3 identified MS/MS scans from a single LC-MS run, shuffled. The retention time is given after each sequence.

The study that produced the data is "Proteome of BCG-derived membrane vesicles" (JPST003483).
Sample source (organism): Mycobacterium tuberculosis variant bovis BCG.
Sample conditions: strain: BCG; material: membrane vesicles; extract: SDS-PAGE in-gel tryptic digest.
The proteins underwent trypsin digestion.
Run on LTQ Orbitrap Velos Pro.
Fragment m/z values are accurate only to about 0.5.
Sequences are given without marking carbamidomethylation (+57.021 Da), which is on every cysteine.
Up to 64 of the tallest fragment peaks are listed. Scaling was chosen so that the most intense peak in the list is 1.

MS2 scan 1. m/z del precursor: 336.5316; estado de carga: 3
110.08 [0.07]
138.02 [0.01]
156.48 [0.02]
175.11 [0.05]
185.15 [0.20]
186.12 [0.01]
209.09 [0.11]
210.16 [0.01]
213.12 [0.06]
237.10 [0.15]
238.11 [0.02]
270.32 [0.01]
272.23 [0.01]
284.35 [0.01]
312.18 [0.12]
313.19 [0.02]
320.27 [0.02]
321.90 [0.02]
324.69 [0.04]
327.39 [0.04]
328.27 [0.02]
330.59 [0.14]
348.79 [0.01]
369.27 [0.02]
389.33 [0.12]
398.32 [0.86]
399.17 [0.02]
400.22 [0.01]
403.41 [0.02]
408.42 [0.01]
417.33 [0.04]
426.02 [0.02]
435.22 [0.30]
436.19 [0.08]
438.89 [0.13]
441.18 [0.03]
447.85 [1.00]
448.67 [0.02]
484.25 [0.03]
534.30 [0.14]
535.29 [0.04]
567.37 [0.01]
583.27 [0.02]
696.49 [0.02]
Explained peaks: y1 +R 175.11 | y2 +H 312.18 | y3 +E 441.18 | y6^2+ +RPT 398.32 | y7^2+ +V 447.85 | b2 +LV 213.12 | b7^2+ 417.33 | y6-H2O^2+ 389.33 | y7-H2O^2+ 438.89 | a2 or b3^2+ 185.15 | p-H2O^3+ 330.59 | imm(H) 110.08
Candidates, best first:
1. LVRPTEHR: confident, 99%
Retention time: 15.2 min

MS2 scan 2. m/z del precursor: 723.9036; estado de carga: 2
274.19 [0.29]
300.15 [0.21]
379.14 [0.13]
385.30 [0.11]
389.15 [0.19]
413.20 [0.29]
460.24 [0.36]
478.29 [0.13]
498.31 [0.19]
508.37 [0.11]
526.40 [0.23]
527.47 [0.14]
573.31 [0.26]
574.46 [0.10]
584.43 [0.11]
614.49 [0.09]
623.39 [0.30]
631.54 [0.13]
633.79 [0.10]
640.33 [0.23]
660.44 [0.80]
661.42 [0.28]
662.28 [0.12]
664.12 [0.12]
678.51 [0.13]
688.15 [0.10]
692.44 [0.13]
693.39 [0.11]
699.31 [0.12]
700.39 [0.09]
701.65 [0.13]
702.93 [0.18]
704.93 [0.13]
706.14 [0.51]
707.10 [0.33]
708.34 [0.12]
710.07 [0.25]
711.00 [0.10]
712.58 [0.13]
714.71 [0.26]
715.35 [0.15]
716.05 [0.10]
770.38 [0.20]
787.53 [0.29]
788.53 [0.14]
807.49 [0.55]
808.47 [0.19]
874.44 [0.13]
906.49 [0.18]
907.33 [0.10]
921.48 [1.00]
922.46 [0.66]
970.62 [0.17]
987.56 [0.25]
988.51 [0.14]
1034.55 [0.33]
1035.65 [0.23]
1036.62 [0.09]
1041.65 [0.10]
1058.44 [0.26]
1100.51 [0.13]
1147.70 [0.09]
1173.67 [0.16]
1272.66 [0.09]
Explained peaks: y2 +VR 274.19 | y3 +D 389.15 | y4 +A 460.24 | y5 +L 573.31 | y6 +S 660.44 | y7 +F 807.49 | y8 +N 921.48 | y9 +L 1034.55 | y10 +L 1147.70 | b3 +ALD 300.15 | b4 +L 413.20 | b5 +L 526.40 | b6 +N 640.33 | b7 +F 787.53 | b8 +S 874.44 | b9 +L 987.56 | b10 +A 1058.44 | b11 +D 1173.67 | b12 +V 1272.66 | b5-H2O 508.37 | b7-NH3 770.38 | b10-NH3 1041.65 | a4 385.30 | a5 498.31 | y6 13C 661.42 | b7 13C 788.53 | y7 13C 808.47 | y8 13C 922.46 | b9 13C 988.51 | y9 13C 1035.65
Candidates, best first:
1. ALDLLNFSLADVR: confident, 99%
Retention time: 40.6 min

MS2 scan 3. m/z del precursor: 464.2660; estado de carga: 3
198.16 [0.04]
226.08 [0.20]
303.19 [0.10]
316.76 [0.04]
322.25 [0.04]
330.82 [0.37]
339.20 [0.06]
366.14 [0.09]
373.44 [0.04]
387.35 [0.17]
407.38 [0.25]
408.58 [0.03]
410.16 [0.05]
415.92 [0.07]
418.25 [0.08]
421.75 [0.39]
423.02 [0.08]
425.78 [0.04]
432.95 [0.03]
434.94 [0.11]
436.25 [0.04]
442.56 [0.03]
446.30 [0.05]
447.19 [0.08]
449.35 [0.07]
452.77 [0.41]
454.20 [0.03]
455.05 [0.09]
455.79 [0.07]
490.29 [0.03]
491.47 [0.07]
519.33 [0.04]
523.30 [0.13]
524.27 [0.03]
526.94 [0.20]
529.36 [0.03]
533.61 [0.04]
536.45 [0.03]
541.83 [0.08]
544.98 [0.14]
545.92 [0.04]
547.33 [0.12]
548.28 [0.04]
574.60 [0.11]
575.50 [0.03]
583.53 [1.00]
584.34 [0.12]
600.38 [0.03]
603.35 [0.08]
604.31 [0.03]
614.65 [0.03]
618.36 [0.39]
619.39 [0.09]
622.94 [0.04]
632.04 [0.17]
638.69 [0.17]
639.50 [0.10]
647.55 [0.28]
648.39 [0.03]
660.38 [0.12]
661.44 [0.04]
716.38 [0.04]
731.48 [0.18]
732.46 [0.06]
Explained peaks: y2 +RK 303.19 | y3 +D 418.25 | y4 +E 547.33 | y5 +A 618.36 | y6 +L 731.48 | y6^2+ 366.14 | y7^2+ +H 434.94 | y9^2+ +AI 526.94 | y10^2+ +L 583.53 | y11^2+ +Q 647.55 | b2 +PQ 226.08 | b3 +L 339.20 | b4 +A 410.16 | b5 +I 523.30 | b6 +H 660.38 | b6^2+ 330.82 | b7^2+ +L 387.35 | b10^2+ +AED 544.98 | b11^2+ +R 622.94 | a2 198.16 | b5 13C 524.27 | y4 13C 548.28 | y5 13C 619.39 | b6 13C 661.44 | y6 13C 732.46
Candidates, best first:
1. PQLAIHLAEDRK: confident, 99%
Retention time: 26.9 min